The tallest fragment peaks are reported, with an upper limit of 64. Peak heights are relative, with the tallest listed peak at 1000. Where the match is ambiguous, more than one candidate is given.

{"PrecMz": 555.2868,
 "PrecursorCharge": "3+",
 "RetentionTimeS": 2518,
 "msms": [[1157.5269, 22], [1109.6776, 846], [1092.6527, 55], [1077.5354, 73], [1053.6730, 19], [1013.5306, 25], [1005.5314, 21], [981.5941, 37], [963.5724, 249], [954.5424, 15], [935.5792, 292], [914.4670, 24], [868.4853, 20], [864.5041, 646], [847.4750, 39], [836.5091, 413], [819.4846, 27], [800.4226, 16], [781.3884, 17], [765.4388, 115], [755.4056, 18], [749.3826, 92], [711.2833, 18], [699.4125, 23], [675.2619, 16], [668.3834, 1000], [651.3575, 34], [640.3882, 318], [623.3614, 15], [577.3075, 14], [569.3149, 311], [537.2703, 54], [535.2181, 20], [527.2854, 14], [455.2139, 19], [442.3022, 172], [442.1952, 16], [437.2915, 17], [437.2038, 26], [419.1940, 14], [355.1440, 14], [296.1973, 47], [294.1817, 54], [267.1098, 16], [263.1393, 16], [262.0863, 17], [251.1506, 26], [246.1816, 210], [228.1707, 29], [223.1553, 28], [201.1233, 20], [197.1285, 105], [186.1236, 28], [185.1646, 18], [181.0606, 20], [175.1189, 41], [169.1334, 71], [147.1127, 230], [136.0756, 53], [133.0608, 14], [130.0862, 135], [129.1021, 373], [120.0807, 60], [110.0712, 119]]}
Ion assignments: 147.1127 = y(1), 800.4226 = y(7), 914.4670 = y(8), 1077.5354 = y(9), 262.0863 = b(2), 129.1021 = y(1)-H2O, 130.0862 = y(1)-NH3, 569.3149 = b(5)-H2O, 110.0712 = Imm-H, 136.0756 = Imm-Y
Interpretation: NM[Oxidation]VILYNTSEAHKK
Probability correct: 90%
Other candidates: nothing close
Modified residues: oxidation on M2 | Bond coverage: 5 of 13 | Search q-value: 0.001 | Order not shown by the fragments: N1-M2, V3-L5, T8-K13

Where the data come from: Proteolysis was carried out with trypsin. Instrument of acquisition: Orbitrap Exploris 480.